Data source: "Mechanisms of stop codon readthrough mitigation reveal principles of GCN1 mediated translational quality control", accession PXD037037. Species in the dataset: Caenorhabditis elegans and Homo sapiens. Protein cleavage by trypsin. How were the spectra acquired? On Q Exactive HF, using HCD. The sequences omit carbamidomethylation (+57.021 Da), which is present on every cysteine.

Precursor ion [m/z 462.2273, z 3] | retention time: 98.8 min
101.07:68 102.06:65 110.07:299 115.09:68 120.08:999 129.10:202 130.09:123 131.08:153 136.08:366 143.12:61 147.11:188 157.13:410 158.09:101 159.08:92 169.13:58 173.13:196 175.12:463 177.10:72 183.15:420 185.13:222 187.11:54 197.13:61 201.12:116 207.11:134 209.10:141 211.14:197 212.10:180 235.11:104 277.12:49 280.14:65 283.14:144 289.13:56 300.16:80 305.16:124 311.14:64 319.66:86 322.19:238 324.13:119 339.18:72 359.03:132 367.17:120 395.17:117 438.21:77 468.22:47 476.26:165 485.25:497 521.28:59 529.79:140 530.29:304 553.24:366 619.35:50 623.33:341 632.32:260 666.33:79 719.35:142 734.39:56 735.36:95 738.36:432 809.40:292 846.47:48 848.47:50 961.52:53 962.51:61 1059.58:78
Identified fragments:
F immonium: 120.08
y3: 485.25
y1: 175.12
Y immonium: 136.08
b6: 553.24
H immonium: 110.07
y4: 632.32
y2: 322.19
int(IS-CO): 173.13
b3-H2O: 212.10
a2: 131.08
int(FY-CO): 283.14
y5: 719.35
int(AH): 209.10
int(SF-CO): 207.11
y2-NH3: 305.16
b4: 367.17
int(HAD): 324.13
int(AHAD): 395.17
int(IS): 201.12
int(SF): 235.11
y1-NH3: 158.09
b2: 159.08
int(ADI): 300.16
b5: 438.21
a4: 339.18
int(AAH): 280.14
int(FY): 311.14
b6++: 277.12
y3-NH3: 468.22
Top hit: SAAHADISFYFR [almost certain, 99%]
Chemical formula: C64H89N17O18 | Calculated monoisotopic mass: 1383.6571 Da | Cleavages seen: 9 of 11 | Measured neutral mass: 1383.660 Da | Order not shown by the fragments: S1-A2, A3-H4